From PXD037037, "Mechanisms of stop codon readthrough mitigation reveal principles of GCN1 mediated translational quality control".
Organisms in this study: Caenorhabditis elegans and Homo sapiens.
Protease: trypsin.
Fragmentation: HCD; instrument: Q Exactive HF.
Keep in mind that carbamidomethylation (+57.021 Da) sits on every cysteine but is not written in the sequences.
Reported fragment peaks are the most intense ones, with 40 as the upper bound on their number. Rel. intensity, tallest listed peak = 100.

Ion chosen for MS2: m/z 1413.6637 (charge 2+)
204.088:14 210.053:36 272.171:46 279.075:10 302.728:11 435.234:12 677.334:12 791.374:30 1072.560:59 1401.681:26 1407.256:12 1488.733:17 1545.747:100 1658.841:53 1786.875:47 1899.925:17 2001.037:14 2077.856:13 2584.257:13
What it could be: {"FSSNDQM[+15.9949]TLQIGSGTGNPAINNQYPR": "fairly high, 90%"}
Elemental formula: C118H184N36O43S | Theoretical neutral mass: 2825.3039 Da | Intensity explained: 77% | Bonds covered: 11 of 25 | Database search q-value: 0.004 | Taxon: Caenorhabditis elegans | Order not fixed by the main ion series: F1-M7, T8-L9, G14-N17, P18-I20, N22-Q23, P25-R26
Annotation:
m/z 1545.747: y15
m/z 1072.560: y9
m/z 1658.841: y16
m/z 1786.875: y17
m/z 272.171: y2
m/z 791.374: y6
m/z 1401.681: y13
m/z 1488.733: y14
m/z 2001.037: y19
m/z 435.234: y3
m/z 677.334: y5